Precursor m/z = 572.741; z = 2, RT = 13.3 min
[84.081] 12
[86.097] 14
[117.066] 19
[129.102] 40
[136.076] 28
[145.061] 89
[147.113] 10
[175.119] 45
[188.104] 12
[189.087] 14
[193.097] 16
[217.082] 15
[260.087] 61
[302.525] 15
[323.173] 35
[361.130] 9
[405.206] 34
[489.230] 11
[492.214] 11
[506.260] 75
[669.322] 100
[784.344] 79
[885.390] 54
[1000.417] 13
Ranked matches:
1. SGDTDYTTER | 99%
Intensity explained: 80%; Bonds covered: 7 of 9; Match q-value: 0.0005; Protein match: methionine--tRNA ligase (metG, Q0RS10); Residues: 335-344; Residues whose order the peaks leave open: S1-G2, T8-E9
Fragment assignments: a2 = 117.066, imm(Y) = 136.076, b2 = 145.061, y1 = 175.119, int. DT-CO = 189.087, int. DT = 217.082, b3 = 260.087, b4 = 361.130, y3 = 405.206, y4-NH3 = 489.230, y4 = 506.260, y5 = 669.322, y6 = 784.344, y7 = 885.390, y8 = 1000.417

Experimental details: This one is from Frankia alni. Recorded for this sample: strain: ACN14a. For digestion, trypsin was used. For these measurements the instrument was Q Exactive HF.